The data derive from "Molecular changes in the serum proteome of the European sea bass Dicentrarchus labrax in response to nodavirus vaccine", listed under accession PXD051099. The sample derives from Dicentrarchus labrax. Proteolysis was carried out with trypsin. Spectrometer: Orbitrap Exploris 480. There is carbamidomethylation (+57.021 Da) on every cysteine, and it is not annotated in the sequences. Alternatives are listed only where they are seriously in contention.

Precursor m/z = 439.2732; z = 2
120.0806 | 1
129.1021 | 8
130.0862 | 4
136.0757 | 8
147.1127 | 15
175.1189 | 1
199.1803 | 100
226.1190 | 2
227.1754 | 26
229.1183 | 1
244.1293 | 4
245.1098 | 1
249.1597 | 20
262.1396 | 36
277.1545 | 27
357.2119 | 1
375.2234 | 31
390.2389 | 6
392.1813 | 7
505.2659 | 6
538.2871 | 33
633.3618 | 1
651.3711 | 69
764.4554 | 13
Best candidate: LIIYLDK (confident)
PTMs: none | Molecular formula: C43H72N8O11 | Theoretical neutral mass: 876.5321 Da | Bonds covered: 6 of 6 | Neutral mass: 876.532 Da | Stretches of unproven order: none
Peak annotations: 129.1021 is y1-H2O | 130.0862 is y1-NH3 | 136.0757 is immonium Y | 147.1127 is y1 | 199.1803 is a2 | 227.1754 is b2 | 229.1183 is LD internal | 244.1293 is y2-H2O | 245.1098 is y2-NH3 | 249.1597 is IY-CO internal | 262.1396 is y2 | 277.1545 is IY internal | 357.2119 is y3-H2O | 375.2234 is y3 | 390.2389 is IIY internal | 392.1813 is YLD internal | 505.2659 is IYLD internal | 538.2871 is y4 | 633.3618 is y5-H2O | 651.3711 is y5 | 764.4554 is y6